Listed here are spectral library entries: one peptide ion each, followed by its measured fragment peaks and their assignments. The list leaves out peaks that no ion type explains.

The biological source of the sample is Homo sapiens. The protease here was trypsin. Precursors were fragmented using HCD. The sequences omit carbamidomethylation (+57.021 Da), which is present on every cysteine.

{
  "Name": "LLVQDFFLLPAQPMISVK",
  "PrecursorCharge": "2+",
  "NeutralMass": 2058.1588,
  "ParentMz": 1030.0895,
  "ions": [[101.07,402,"immonium Q"],[120.08,878,"immonium F"],[129.10,499,"y_1-H2O"],[147.11,969,"y_1"],[199.18,1153,"a_2"],[227.18,2383,"b_2"],[228.13,672,"internal-VQ"],[244.09,643,"internal-QD"],[297.16,1233,"internal-PAQ"],[326.24,575,"b_3"],[333.21,995,"y_3"],[343.16,981,"internal-VQD"],[391.16,519,"internal-QDF"],[408.23,486,"internal-FFL"],[410.17,781,"internal-DFF"],[446.30,395,"y_4"],[523.26,970,"internal-DFFL"],[525.25,541,"internal-PAQPM"],[569.33,417,"b_5"],[638.33,1125,"internal-PAQPMI"],[674.39,3659,"y_6"],[785.43,503,"y_7-NH3"],[863.47,920,"b_7"],[970.54,9999,"y_9"],[976.55,737,"b_8"],[1083.62,2832,"y_10"],[1196.71,1731,"y_11"],[1343.78,1393,"y_12"],[1490.85,472,"y_13"],[1605.86,519,"y_14"]]
}
Conf.: almost certain

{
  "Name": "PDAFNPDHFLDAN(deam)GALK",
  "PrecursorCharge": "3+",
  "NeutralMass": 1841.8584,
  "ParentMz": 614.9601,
  "ions": [[110.07,7499,"immonium H"],[120.08,9604,"immonium F"],[129.10,5224,"y_1-H2O"],[130.09,3772,"y_1-NH3"],[147.11,5820,"y_1"],[185.09,4357,"a_2"],[213.09,9999,"b_2"],[260.20,2734,"y_2"],[262.12,1457,"internal-FN"],[284.12,5073,"b_3"],[388.26,4511,"y_4"],[447.69,3427,"b_8^2+"],[503.28,2088,"y_5"],[528.21,1252,"b_5-NH3"],[543.78,2988,"y_10^2+"],[545.24,1816,"b_5"],[574.32,4111,"y_6"],[635.28,1280,"b_11^2+"],[640.82,1257,"y_12-H2O^2+"],[649.82,3415,"y_12^2+"],[689.35,5786,"y_7"],[706.84,2163,"y_13^2+"],[757.32,2903,"b_7"],[780.38,1788,"y_14^2+"],[802.43,4365,"y_8"],[815.90,3208,"y_15^2+"],[873.41,4309,"y_16^2+"],[949.50,3022,"y_9"],[1086.56,1291,"y_10"],[1298.63,1404,"y_12"]]
}
Conf.: almost certain